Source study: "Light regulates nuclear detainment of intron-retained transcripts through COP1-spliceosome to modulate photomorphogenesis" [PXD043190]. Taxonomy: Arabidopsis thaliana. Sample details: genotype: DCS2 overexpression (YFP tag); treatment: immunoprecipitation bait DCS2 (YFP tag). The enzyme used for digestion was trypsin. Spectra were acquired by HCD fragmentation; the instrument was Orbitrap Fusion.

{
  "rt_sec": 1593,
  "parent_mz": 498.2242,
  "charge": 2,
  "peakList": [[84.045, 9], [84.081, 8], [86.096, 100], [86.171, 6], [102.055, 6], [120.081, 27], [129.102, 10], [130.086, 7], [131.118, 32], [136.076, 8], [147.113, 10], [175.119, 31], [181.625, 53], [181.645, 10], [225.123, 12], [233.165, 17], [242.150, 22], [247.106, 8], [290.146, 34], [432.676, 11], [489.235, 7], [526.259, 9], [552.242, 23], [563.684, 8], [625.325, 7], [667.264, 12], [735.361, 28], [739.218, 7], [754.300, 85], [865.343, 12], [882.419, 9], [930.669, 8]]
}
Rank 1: LQSDFDDR
Est. probability: 0.99
Mass error: -1.7 ppm
Share of listed intensity explained: 58%
Backbone bonds with an ion: 5 of 7
Precursor neutral mass: 994.434 Da
Ions assigned:
84.045	imm Q-NH3
86.096	imm L/I
120.081	imm F
175.119	y1
225.123	b2-NH3
242.150	b2
290.146	y2
432.676	y7-H2O++
552.242	y4
667.264	y5
754.300	y6